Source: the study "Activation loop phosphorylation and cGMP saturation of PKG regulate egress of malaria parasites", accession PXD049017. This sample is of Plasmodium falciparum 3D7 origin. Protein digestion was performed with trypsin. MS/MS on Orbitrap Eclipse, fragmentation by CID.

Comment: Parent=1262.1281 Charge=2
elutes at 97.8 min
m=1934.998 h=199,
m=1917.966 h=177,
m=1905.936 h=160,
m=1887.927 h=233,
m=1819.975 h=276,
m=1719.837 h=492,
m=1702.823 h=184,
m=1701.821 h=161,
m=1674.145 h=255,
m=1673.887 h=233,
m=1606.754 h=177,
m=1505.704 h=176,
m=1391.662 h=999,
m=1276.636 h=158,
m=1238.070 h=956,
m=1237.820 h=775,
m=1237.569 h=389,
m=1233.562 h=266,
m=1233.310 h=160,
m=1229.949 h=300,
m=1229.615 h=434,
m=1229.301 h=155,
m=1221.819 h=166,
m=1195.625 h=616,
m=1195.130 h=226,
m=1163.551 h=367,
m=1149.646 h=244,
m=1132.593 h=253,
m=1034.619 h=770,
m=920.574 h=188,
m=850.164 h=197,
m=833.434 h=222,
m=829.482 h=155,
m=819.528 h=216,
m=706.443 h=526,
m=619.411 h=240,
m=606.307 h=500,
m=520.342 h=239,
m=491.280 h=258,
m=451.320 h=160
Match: [TMTpro]-ADDLNSNELDNTLSVS[Phospho]K[TMTpro]
Probability correct: 99%
Lower-ranked matches: n/a
Mods: a TMTpro tag on the N-terminus, phosphorylation on S16 and a TMTpro tag on K17
Chemical formula: C90[13C]14H174N23[15N]4O42P
Calculated mass: 2522.2398 Da
Explained intensity: 62%
Cleavages seen: 11 of 16
Species: Plasmodium falciparum
Residues whose order the peaks leave open: A1-D2, L4-N5, S6-E8, S14-V15
Peak labels: 1391.66 (b10) | 1034.62 (y7-H3PO4) | 706.44 (y4-H3PO4) | 606.31 (b3) | 1719.84 (b13) | 1229.62 (y8-H2O) | 1163.55 (b8) | 1819.98 (y14-H3PO4) | 491.28 (b2) | 1132.59 (y7) | 1149.65 (y8-H3PO4) | 619.41 (y3-H3PO4) | 520.34 (y2-H3PO4) | 1887.93 (b15-H2O) | 833.43 (b5) | 819.53 (y5-H3PO4) | 1935.00 (y15-H3PO4) | 920.57 (y6-H3PO4) | 1702.82 (b13-NH3) | 1606.75 (b12) | 1917.97 (y14) | 1505.70 (b11) | 1701.82 (b13-H2O) | 451.32 (y1) | 1905.94 (b15) | 1276.64 (b9)